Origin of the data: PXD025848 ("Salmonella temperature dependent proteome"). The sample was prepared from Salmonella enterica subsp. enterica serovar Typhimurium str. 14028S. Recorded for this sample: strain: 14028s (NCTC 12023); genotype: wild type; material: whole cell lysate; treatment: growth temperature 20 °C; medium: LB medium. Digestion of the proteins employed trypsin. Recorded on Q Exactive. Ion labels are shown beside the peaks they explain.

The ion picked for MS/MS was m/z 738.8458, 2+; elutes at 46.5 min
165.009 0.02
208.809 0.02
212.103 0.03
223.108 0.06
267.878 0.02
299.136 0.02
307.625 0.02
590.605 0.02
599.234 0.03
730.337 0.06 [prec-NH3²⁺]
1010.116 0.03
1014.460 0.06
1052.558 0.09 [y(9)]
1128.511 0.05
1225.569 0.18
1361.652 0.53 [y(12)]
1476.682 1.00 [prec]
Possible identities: {"DHGDSFRTLESGR": "tentative"}
Precursor neutral mass: 1475.677 Da